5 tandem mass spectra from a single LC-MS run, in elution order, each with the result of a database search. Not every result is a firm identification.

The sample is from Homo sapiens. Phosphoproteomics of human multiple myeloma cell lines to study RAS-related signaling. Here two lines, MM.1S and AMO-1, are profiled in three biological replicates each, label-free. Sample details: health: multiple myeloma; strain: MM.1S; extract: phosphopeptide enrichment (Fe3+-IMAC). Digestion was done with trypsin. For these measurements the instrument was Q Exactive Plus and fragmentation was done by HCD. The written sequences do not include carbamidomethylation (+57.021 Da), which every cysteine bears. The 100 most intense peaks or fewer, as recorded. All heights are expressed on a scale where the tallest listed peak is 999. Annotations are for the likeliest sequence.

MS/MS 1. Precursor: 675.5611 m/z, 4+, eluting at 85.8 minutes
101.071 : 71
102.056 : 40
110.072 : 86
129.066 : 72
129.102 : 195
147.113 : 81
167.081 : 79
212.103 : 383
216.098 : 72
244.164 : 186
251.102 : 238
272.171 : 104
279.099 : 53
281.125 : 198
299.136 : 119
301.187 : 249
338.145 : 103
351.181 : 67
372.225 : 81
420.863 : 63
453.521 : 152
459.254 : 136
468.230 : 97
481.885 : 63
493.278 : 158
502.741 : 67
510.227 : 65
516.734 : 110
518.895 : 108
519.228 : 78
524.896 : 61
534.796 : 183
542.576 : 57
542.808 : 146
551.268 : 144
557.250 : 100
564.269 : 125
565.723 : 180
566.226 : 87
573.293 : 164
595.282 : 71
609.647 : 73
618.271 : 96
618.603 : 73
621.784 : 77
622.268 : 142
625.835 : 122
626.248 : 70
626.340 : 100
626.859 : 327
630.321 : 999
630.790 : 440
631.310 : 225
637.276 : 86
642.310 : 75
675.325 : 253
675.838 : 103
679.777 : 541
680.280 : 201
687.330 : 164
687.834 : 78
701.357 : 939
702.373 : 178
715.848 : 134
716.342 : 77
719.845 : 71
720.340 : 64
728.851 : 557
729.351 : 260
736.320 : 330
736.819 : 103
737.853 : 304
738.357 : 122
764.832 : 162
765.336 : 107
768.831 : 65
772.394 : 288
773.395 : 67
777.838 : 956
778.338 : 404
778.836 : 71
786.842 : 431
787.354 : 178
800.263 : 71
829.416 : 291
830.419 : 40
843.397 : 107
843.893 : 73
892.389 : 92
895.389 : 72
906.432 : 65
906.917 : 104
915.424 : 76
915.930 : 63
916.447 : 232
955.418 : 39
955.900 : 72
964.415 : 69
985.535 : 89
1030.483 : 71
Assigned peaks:
630.321 → y7
777.838 → b14-H2O²⁺
701.357 → y8
728.851 → y16²⁺
679.777 → b12²⁺
630.790 → b12-H3PO4²⁺
786.842 → b14²⁺
778.338 → b14-H2O²⁺+i
212.103 → internal PN
736.320 → b13²⁺
737.853 → b14-H3PO4²⁺
829.416 → y10
772.394 → y9
729.351 → y16²⁺+i
301.187 → y3
916.447 → y11
680.280 → b12²⁺+i
281.125 → internal PNS-H2O
129.102 → y1-H2O
244.164 → y2
565.723 → b10²⁺
573.293 → y6
687.330 → b13-H3PO4²⁺
453.521 → b12³⁺
551.268 → b5-H2O
622.268 → b11²⁺
459.254 → y5
564.269 → y13²⁺
738.357 → b14-H3PO4²⁺+i
299.136 → internal PNS
516.734 → b10-H3PO4²⁺
843.397 → b16-H3PO4²⁺
736.819 → b13²⁺+i
557.250 → b15³⁺
468.230 → b4
892.389 → b16²⁺
566.226 → b10²⁺+i
110.072 → H immonium
147.113 → y1
372.225 → y4
687.834 → b13-H3PO4²⁺+i
915.424 → b18-H3PO4²⁺
843.893 → b16-H3PO4²⁺+i
955.900 → b18-NH3²⁺
216.098 → internal SGA
129.066 → internal GA
895.389 → b9-H3PO4
719.845 → y16-H2O²⁺
101.071 → internal GA-CO
1030.483 → y12
778.836 → b14-H2O²⁺+2i
964.415 → b18²⁺
351.181 → y8²⁺
773.395 → y9+i
915.930 → b18-H3PO4²⁺+i
524.896 → b14³⁺
102.056 → E immonium
830.419 → y10+i
955.418 → b18-H2O²⁺
Best match: SRSHTS[Phospho]EGAHLDITPNSGAAGNSAGPK (prob. 45%) or SRSHT[Phospho]SEGAHLDITPNSGAAGNSAGPK (prob. 45%) or SRS[Phospho]HTSEGAHLDITPNSGAAGNSAGPK (prob. 5%)
The peaks do not settle the modification site.
Protein match: Protein NDRG1 (NDRG1, Q92597)
Residues: 362-388
Protein's organism: Homo sapiens

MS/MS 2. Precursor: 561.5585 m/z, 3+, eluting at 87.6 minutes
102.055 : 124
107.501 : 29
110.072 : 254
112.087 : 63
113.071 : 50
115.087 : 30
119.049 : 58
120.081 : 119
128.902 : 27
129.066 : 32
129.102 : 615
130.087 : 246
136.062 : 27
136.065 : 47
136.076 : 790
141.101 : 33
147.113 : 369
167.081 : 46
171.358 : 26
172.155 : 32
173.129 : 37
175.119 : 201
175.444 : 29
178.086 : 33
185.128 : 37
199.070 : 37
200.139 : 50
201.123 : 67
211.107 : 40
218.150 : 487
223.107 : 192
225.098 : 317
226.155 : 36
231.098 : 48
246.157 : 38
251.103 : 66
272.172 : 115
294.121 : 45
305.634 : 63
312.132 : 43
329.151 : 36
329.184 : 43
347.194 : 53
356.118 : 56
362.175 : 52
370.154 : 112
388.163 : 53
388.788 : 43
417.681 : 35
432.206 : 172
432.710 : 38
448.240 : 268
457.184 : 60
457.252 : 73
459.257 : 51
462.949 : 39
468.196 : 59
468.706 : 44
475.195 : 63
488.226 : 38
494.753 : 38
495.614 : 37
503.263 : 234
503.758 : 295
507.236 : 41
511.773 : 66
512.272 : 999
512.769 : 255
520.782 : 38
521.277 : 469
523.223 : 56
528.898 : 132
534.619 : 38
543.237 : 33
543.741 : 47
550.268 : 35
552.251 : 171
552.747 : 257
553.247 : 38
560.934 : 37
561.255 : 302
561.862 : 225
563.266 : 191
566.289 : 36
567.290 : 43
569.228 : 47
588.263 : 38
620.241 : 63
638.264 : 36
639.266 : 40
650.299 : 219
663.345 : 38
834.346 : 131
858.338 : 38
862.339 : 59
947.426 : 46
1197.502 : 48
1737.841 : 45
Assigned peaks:
136.076 → Y immonium
129.102 → y1-H2O
218.150 → y2
147.113 → y1
448.240 → y4
110.072 → H immonium
130.087 → y1-NH3
650.299 → y6
223.107 → a2
563.266 → y5
528.898 → prec-H3PO4³⁺
834.346 → y8-H3PO4
102.055 → E immonium
370.154 → b3-H2O
201.123 → y2-NH3
251.103 → b2
620.241 → b5-H2O
475.195 → b4
457.184 → b4-H2O
468.196 → b8-H3PO4²⁺
388.163 → b3
347.194 → y3
200.139 → y2-H2O
569.228 → b10-H3PO4²⁺
947.426 → y9-H3PO4
294.121 → internal SHS-H2O
312.132 → internal SHS
329.184 → y3-H2O
638.264 → b5
417.681 → y8-H3PO4²⁺
Best match: YSHSYLS[Phospho]DSDTEAK (prob. 99%)
Molecular formula: C68H100N17O31P
Explained intensity: 44%
Protein match: Unconventional myosin-XVIIIa (MYO18A, Q92614)
Residues: 2035-2048
Protein's organism: Homo sapiens

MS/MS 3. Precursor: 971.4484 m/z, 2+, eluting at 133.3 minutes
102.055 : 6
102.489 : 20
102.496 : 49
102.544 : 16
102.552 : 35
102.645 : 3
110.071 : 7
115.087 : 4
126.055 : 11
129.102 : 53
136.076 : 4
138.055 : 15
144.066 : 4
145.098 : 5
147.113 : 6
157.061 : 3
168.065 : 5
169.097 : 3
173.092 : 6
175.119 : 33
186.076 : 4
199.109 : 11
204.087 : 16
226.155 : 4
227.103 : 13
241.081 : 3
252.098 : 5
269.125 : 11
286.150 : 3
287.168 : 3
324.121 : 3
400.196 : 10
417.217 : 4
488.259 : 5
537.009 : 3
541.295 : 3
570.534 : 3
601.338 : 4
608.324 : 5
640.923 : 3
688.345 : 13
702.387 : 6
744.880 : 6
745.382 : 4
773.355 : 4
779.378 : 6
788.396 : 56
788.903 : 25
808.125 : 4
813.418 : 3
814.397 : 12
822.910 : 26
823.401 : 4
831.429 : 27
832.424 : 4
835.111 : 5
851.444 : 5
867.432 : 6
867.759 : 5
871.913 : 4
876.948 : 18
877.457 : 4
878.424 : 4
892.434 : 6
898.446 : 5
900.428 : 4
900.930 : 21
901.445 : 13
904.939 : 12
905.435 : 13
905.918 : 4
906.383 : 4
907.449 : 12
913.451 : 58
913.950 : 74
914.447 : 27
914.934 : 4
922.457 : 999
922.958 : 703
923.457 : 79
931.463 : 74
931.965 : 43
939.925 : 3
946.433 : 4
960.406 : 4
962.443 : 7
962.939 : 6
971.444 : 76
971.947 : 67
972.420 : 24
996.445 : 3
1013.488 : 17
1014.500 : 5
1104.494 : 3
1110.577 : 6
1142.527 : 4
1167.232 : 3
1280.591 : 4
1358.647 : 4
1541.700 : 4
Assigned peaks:
922.457 → prec-H3PO4²⁺
922.958 → prec-H3PO4²⁺+i
923.457 → prec-H3PO4²⁺+2i
971.444 → prec²⁺
971.947 → prec²⁺+i
788.396 → y14²⁺
175.119 → y1
831.429 → y8
822.910 → y15-H3PO4²⁺
788.903 → y14²⁺+i
1013.488 → b9-H3PO4
688.345 → y12²⁺
814.397 → y8-NH3
269.125 → b3-H3PO4
400.196 → y4-NH3
962.443 → prec-H2O²⁺
744.880 → y13²⁺
102.055 → E immonium
702.387 → y7
962.939 → prec-H2O²⁺+i
898.446 → b8-H3PO4
488.259 → y5
1014.500 → b9-H3PO4+i
608.324 → y11²⁺
601.338 → y6
1358.647 → y12-NH3
1142.527 → b10-H3PO4
417.217 → y4
871.913 → y15²⁺
745.382 → y13²⁺+i
813.418 → y8-H2O
286.150 → y2-NH3
996.445 → b8
Best match: AQS[Phospho]SLCLRDETLAGGQR (prob. 85%)
Molecular formula: C74H129N26O31PS
Explained intensity: 73%
Protein match: Coiled-coil domain-containing protein 88B (CCDC88B, A6NC98)
Residues: 1377-1393
Protein's organism: Homo sapiens

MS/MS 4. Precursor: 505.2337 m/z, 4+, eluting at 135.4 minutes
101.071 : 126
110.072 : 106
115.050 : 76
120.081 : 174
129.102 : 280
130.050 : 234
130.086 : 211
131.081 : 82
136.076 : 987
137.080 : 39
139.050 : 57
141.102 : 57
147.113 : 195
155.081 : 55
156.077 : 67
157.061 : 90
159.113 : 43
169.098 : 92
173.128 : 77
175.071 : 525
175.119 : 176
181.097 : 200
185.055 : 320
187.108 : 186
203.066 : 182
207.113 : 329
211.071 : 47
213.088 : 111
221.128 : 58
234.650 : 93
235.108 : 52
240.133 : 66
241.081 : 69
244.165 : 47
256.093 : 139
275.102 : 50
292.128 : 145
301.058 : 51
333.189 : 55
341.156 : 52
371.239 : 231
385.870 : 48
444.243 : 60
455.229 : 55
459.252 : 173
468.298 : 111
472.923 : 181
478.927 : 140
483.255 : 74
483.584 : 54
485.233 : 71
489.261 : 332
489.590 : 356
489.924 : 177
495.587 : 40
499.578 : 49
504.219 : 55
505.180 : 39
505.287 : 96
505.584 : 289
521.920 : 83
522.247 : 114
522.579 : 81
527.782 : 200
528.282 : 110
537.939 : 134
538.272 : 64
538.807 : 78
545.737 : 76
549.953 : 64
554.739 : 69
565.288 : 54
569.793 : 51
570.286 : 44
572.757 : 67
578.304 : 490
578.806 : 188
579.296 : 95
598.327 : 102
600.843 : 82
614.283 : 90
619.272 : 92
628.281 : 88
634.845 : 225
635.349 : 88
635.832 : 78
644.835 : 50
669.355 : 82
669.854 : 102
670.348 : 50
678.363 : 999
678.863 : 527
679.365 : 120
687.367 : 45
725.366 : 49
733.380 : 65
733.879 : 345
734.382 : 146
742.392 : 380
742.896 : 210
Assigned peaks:
678.363 → y12-H3PO4²⁺
136.076 → Y immonium
678.863 → y12-H3PO4²⁺+i
175.071 → a2
578.304 → y10-H3PO4²⁺
742.392 → y13-H3PO4²⁺
207.113 → internal AY-CO
185.055 → b2-H2O
634.845 → y11-H3PO4²⁺
742.896 → y13-H3PO4²⁺+i
527.782 → y9-H3PO4²⁺
578.806 → y10-H3PO4²⁺+i
203.066 → b2
175.119 → y1
459.252 → y8-H3PO4²⁺
292.128 → internal YQ
256.093 → b3-H2O
101.071 → Q immonium
679.365 → y12-H3PO4²⁺+2i
528.282 → y9-H3PO4²⁺+i
110.072 → H immonium
598.327 → y6-H3PO4
635.349 → y11-H3PO4²⁺+i
485.233 → y12³⁺
333.189 → y3
235.108 → internal AY
137.080 → Y immonium+i
Best match: DSAYQSITHYRPVS[Phospho]ASR (prob. 90%)
Molecular formula: C83H129N26O31P
Explained intensity: 48%
Protein match: Emerin (EMD, P50402)
Residues: 158-174
Protein's organism: Homo sapiens

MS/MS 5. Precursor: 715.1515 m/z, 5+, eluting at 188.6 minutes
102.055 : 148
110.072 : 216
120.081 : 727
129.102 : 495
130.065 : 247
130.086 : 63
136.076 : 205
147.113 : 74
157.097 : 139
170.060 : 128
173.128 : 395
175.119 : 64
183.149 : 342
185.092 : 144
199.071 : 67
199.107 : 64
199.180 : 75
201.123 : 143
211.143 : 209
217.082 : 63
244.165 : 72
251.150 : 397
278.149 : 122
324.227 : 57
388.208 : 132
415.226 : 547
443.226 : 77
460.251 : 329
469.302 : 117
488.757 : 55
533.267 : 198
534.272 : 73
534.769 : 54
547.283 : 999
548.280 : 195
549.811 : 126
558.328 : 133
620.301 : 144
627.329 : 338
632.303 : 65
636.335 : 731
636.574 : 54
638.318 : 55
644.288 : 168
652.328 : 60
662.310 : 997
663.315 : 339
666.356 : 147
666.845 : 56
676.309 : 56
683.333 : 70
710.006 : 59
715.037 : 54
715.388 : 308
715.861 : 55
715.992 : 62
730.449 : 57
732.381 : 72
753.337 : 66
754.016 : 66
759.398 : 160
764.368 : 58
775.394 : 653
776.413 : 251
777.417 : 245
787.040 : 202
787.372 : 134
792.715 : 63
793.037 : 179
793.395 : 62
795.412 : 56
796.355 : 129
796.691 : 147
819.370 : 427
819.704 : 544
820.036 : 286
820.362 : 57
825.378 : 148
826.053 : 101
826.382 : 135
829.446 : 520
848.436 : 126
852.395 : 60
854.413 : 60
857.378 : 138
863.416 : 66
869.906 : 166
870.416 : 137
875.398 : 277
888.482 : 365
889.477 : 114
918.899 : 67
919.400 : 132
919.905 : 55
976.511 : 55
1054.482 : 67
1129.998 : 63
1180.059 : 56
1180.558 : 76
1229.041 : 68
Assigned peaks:
547.283 → y5
662.310 → y6
120.081 → F immonium
775.394 → y7
251.150 → b2
888.482 → y8
663.315 → y6+i
460.251 → y4
110.072 → H immonium
644.288 → internal PSGHHQ
869.906 → b16-H3PO4²⁺
825.378 → b23³⁺
102.055 → E immonium
796.691 → b22³⁺+i
870.416 → b16-H3PO4²⁺+i
388.208 → b3
919.400 → b16²⁺+i
796.355 → b22³⁺
549.811 → y10²⁺
443.226 → y4-NH3
732.381 → y21³⁺
1229.041 → b23-NH3²⁺
918.899 → b16²⁺
753.337 → b21³⁺
175.119 → y1
324.227 → internal PLL
919.905 → b16²⁺+2i
Best match: LHHSLS[Phospho]FSGFPSGHHQPPGGLESPLLLDSPTSR (prob. 50%) or LHHSLSFS[Phospho]GFPSGHHQPPGGLESPLLLDSPTSR (prob. 30%) or LHHSLSFSGFPS[Phospho]GHHQPPGGLESPLLLDSPTSR (prob. 5%)
The peaks do not settle the modification site.
Protein match: mRNA decay activator protein ZFP36L2 (ZFP36L2, P47974)
Residues: 254-286
Protein's organism: Homo sapiens